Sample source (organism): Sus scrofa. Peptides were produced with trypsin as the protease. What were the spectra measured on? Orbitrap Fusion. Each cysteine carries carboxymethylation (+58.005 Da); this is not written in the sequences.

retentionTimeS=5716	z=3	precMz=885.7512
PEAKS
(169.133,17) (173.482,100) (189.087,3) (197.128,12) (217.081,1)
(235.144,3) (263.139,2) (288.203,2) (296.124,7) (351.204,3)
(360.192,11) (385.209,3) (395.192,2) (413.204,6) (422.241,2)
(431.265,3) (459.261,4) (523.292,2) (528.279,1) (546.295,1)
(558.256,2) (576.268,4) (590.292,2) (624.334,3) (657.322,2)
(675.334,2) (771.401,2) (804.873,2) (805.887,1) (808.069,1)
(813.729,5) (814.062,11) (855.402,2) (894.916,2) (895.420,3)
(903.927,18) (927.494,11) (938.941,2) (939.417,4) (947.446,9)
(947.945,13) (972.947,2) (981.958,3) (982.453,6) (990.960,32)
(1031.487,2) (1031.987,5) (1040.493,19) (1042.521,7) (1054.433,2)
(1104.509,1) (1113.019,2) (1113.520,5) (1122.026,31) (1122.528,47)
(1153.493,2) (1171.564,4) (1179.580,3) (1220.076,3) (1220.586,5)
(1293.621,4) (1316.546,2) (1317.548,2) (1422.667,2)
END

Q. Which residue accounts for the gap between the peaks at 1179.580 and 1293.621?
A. Gap 114.041: asparagine (N), residue mass 114.043.

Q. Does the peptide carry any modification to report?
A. Yes, specifically deamidation on N15.

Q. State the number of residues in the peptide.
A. Its length is 24 residues.

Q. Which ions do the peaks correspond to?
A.
ion	m/z
y3 +GFK	351.204
y4 +A	422.241
y5 +T	523.292
y6 +T	624.334
y7 +F	771.401
y9 +GV	927.494
y10 +N(deam)	1042.521
y11 +H	1179.580
y11 2+	590.292
y12 +N	1293.621
y13 +E	1422.667
y14 2+ +W	804.873
y15 2+ +T	855.402
y16 2+ +P	903.927
y17 2+ +S	947.446
y18 2+ +S	990.960
y19 2+ +V	1040.493
y20 2+ +Y	1122.026
y21 2+ +V	1171.564
y22 2+ +P	1220.076
y22 3+	813.729
b2 +DT	217.081
b4 +PV	413.204
b5 +Y	576.268
b6 +V	675.334
y16-H2O 2+	894.916
y16-NH3 2+	895.420
y17-NH3 2+	938.941
y18-H2O 2+	981.958
y18-NH3 2+	982.453
y19-H2O 2+	1031.487
y19-NH3 2+	1031.987
y20-H2O 2+	1113.019
y20-NH3 2+	1113.520
b3-H2O	296.124
b4-H2O	395.192
b5-H2O	558.256
b6-H2O	657.322
a2	189.087
a4	385.209
int. PV-CO	169.133
int. PV	197.128
int. VY-CO	235.144
int. VY	263.139
int. PVY	360.192
int. PVYV	459.261
int. PVYVS	546.295
y22 3+ iso1	814.062
y17 2+ iso1	947.945
y20 2+ iso1	1122.528
y22 2+ iso1	1220.586

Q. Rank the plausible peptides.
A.
- DTPVYVSSPTWENHN(deam)GVFTTAGFK [99%]